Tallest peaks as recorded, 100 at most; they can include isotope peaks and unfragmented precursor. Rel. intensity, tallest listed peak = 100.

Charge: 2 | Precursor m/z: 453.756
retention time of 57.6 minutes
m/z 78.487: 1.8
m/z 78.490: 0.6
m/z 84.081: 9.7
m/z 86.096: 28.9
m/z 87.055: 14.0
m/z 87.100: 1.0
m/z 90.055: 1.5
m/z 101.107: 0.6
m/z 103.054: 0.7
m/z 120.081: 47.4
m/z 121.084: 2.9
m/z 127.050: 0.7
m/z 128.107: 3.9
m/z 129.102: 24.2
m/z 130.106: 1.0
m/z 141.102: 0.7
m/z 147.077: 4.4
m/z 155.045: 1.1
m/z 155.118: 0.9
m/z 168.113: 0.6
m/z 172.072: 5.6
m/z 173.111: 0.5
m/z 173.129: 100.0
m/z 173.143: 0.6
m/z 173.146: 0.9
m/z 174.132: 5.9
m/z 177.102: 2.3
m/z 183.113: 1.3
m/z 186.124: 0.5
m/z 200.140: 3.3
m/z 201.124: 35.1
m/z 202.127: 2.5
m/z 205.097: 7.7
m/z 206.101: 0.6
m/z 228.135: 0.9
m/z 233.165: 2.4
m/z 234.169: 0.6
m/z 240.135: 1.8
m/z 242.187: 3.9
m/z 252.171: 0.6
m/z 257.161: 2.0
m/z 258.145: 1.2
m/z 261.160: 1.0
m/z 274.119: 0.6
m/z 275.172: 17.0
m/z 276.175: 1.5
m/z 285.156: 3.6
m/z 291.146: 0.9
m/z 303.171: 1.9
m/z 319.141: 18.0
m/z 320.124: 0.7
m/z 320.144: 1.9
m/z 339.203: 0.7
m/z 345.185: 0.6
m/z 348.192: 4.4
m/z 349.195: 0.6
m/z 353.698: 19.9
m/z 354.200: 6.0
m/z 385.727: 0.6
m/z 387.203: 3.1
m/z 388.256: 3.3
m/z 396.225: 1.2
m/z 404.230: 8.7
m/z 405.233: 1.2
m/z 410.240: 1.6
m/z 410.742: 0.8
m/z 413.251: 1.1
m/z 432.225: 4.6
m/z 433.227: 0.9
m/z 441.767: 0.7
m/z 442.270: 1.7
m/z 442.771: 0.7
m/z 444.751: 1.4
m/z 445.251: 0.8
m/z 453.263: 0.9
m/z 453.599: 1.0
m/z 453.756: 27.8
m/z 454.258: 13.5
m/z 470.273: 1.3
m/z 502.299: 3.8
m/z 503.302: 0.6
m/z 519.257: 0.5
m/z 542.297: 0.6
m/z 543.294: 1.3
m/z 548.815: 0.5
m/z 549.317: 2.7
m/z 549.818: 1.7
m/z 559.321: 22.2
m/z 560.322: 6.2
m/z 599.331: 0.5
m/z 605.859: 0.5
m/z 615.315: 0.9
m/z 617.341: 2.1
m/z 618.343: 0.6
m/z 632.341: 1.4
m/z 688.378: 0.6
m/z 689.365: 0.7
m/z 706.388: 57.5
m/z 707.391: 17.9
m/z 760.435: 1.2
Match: SLFGNIKGA
Match confidence: secure, 99%
Alternatives: none in contention
Formula: C41H67N11O12; Theoretical neutral mass: 905.4971 Da; Bonds covered: 8 of 8; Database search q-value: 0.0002; Protein match: Mannosyl-oligosaccharide 1,2-alpha-mannosidase IA (MAN1A1, P33908); Location: 231-239; Protein's organism: Homo sapiens; Residues the ladder does not order: none
Labelled peaks:
imm K-NH3	84.081
imm L/I	86.096
imm N	87.055
imm L/I isotope	87.100
y1	90.055
imm K	101.107
imm F	120.081
imm F isotope	121.084
y2	147.077
int GN	172.072
a2	173.129
a2 isotope	174.132
int FG-CO	177.102
b2-H2O	183.113
int KG	186.124
int NI-CO	200.140
b2	201.124
b2 isotope	202.127
int FG	205.097
int FG isotope	206.101
int NI	228.135
int LF-CO	233.165
int LF-CO isotope	234.169
int IK	242.187
y3-H2O	257.161
y3-NH3	258.145
int LF	261.160
y3	275.172
y3 isotope	276.175
int GNI	285.156
int FGN	319.141
int FGN isotope	320.144
y7-NH3 2+	345.185
b3	348.192
b3 isotope	349.195
y7 2+	353.698
y7 2+ isotope	354.200
b4-H2O	387.203
y4	388.256
y8 2+	410.240
y8 2+ isotope	410.742
int GNIK	413.251
int LFGN	432.225
int LFGN isotope	433.227
prec-H2O 2+	444.751
prec-H2O 2+ isotope	445.251
prec 2+	453.756
prec 2+ isotope	454.258
y5	502.299
y5 isotope	503.302
b5	519.257
y6-NH3	542.297
y6	559.321
y6 isotope	560.322
b6-NH3	615.315
b6	632.341
y7-NH3	689.365
y7	706.388
y7 isotope	707.391
b7	760.435

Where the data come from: The sample under study is from Homo sapiens. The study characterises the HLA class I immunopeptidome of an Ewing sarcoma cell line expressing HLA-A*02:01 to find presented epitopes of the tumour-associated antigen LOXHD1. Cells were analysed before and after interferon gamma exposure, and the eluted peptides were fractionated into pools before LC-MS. Conditions of this sample: run type: fraction series; strain: SK-N-MC expressing HLA-A*02:01; material: cells; health: Ewing sarcoma; treatment: interferon gamma; dose: 100 IU/mL; time: 24 h; extract: HLA class I peptides (bb7.2 immunoprecipitation); fraction: 1. Keep in mind that nobody digested this sample with a protease before measuring it. Data were collected with HCD fragmentation on Orbitrap Fusion.